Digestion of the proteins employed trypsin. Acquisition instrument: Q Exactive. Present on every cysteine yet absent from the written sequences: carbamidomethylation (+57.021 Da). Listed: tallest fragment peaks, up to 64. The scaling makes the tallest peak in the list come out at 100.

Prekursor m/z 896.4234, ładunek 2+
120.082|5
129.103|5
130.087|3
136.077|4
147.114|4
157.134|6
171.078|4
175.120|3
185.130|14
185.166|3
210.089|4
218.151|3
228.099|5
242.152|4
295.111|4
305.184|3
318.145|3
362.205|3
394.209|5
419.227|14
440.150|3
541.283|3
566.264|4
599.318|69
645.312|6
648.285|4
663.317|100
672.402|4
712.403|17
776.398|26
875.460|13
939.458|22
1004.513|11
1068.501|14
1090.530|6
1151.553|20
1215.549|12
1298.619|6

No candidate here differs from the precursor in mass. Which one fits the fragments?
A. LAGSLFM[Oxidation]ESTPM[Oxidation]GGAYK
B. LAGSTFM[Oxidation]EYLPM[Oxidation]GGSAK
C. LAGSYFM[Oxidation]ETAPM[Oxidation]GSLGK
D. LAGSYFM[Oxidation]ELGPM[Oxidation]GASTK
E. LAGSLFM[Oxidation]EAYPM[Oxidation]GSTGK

B, which is LAGSTFM[Oxidation]EYLPM[Oxidation]GGSAK.

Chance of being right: 99%
Interpreted peaks: immonium F (120.082) | y1-H2O (129.103) | y1-NH3 (130.087) | immonium Y (136.077) | y1 (147.114) | a2 (157.134) | b2 (185.130) | y2 (218.151) | b3 (242.152) | int. FM[Oxidation] (295.111) | y3 (305.184) | y4 (362.205) | y5 (419.227) | int. M[Oxidation]EY (440.150) | y6 (566.264) | y7-CH4SO (599.318) | y7-H2O (645.312) | y7 (663.317) | y8-CH4SO (712.403) | y8 (776.398) | y9 (939.458) | y10-CH4SO (1004.513) | y10 (1068.501) | y11-CH4SO (1151.553) | y11 (1215.549) | y12-CH4SO (1298.619)